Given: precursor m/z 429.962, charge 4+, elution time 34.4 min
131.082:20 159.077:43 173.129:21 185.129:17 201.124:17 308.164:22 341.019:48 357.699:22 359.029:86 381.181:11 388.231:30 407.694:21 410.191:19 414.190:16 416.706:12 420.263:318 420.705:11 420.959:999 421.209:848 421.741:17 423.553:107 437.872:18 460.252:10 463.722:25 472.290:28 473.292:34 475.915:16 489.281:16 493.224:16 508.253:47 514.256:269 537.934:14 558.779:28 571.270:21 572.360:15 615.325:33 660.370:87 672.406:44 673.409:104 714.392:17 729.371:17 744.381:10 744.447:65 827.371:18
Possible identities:
1. SADFQHAVEVGSTNVR (fair)
Precursor neutral mass: 1715.819 Da
Ion assignments:
a2 131.082
b2 159.077
y6-H2O 2+ 308.164
y7-H2O 2+ 357.699
y3 388.231
y4 489.281
b9 2+ 493.224
b11 2+ 571.270
y6-H2O 615.325
y7-H2O 714.392

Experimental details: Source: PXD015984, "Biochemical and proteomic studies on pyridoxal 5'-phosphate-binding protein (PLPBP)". The sample was obtained from Homo sapiens. Purified PLPBP cross-linked with DSSO (1:50 or 1:100), dimer and monomer forms separated, reduced, alkylated and digested; analysed on Orbitrap Fusion with EThcD or MS2-MS3 acquisition. Sample details: treatment: DSSO cross-linking. Proteins were proteolysed with trypsin. Acquisition details: instrument Orbitrap Fusion ETD, fragmentation CID.